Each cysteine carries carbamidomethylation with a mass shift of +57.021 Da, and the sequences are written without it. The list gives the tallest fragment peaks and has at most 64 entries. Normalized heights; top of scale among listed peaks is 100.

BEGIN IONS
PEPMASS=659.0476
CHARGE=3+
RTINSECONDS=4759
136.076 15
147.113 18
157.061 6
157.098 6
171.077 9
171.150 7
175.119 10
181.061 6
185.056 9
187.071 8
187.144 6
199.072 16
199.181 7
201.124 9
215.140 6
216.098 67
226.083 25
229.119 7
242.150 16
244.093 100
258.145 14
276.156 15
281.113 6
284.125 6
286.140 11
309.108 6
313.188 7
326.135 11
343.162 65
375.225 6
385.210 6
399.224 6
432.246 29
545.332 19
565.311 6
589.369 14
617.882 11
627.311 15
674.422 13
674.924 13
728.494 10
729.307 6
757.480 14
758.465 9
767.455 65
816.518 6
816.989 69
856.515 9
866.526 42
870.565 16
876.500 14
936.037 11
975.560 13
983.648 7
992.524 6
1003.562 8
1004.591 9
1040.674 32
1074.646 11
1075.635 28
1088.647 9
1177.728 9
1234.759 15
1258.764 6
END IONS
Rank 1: NEVVGEIGHGLLVLLGVEK
Est. probability: 99%
Formula: C89H151N23O27; Error: +3.0 ppm; Bonds covered: 15 of 18; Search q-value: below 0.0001; Species: Photorhabdus laumondii; Neutral mass: 1974.121 Da; Residues whose order the peaks leave open: N1-E2, G5-E6, V13-L14
Fragment ions:
- 147.113: y1
- 276.156: y2
- 375.225: y3
- 432.246: y4
- 545.332: y5
- 757.480: y7
- 870.565: y8
- 983.648: y9
- 1040.674: y10
- 1177.728: y11
- 589.369: y11++
- 1234.759: y12
- 617.882: y12++
- 674.422: y13++
- 767.455: y15++
- 816.989: y16++
- 866.526: y17++
- 244.093: b2
- 343.162: b3
- 258.145: y2-H2O
- 226.083: b2-H2O
- 326.135: b3-NH3
- 216.098: a2
- 157.098: internal VG
- 187.071: internal GE
- 201.124: internal EV-CO
- 229.119: internal EV
- 286.140: internal VGE
- 385.210: internal EVVG
- 399.224: internal VGEI
- 674.924: y13++ iso1

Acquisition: The biological material was derived from Photorhabdus laumondii. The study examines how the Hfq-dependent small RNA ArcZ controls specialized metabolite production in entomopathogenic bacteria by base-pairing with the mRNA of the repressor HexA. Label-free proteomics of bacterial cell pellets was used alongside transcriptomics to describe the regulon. Digested with trypsin. The instrument in this experiment was Q Exactive.